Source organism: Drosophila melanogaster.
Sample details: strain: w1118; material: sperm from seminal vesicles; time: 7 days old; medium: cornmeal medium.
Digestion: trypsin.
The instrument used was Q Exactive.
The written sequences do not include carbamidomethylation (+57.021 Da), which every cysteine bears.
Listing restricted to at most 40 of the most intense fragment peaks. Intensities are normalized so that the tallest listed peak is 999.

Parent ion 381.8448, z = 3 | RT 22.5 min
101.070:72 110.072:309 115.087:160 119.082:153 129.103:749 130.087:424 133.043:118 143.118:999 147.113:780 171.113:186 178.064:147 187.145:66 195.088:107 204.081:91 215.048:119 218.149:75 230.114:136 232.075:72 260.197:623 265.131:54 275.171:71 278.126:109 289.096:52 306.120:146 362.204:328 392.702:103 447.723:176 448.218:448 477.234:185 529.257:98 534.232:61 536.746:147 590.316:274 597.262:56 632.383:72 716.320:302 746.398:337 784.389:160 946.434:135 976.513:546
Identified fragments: 147.113 (y1) | 129.103 (y1-H2O) | 448.218 (y9-NH3 2+) | 130.087 (y1-NH3) | 362.204 (y4) | 110.072 (immonium H) | 590.316 (y6) | 477.234 (y5) | 447.723 (y9-H2O 2+) | 784.389 (y8) | 536.746 (y10 2+) | 230.114 (y5-H2O 2+) | 133.043 (immonium C(cam)) | 195.088 (int GH) | 392.702 (y8 2+) | 204.081 (a2) | 218.149 (y2) | 232.075 (b2) | 101.070 (immonium Q) | 275.171 (y3) | 289.096 (int CQ)
Best candidate: ACQGHLDSGAK 0.99
PTMs: only the fixed ones
Precursor error: -1.1 ppm
Share of listed intensity explained: 53%
Bonds covered: 9 of 10
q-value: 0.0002